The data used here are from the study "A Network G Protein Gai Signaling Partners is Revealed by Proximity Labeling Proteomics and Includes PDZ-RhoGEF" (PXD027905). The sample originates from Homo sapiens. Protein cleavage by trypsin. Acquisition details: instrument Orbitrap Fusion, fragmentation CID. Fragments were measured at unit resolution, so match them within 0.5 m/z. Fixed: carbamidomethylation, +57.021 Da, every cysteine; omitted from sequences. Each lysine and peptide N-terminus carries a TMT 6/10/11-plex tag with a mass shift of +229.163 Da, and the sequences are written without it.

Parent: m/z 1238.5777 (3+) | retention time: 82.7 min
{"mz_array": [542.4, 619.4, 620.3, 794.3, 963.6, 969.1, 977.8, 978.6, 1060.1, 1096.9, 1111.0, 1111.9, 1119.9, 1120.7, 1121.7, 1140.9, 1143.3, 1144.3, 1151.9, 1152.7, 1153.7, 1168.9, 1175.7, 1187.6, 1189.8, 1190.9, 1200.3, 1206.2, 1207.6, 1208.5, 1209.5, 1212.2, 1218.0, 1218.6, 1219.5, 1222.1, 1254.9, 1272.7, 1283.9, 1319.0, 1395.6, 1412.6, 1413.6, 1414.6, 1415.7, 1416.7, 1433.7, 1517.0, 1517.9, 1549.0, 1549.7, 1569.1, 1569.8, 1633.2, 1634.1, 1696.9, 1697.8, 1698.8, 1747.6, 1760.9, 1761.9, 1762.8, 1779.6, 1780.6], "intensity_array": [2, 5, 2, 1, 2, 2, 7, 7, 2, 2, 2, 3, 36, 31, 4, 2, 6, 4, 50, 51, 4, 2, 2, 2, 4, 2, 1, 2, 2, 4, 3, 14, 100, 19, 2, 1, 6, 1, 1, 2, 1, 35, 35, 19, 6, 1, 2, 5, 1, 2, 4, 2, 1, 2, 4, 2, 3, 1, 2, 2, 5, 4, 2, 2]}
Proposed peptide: SSSQPSSCCSDPSKPGGNVEGATQSLAEQM(ox)R, probability 0.90
Error: -0.5 ppm
Share of listed intensity explained: 20%
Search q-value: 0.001
Stretches of unproven order: S1-Q4, P5-D11, P12-K14, P15-G17, N18-E20, G21-R31
Identified fragments: 619.4 (b4), 620.3 (b4 13C), 977.8 (b14^2), 1151.9 (y20^2), 1207.6 (y11), 1412.6 (b11 or y24^2), 1549.7 (y14), 1760.9 (y17)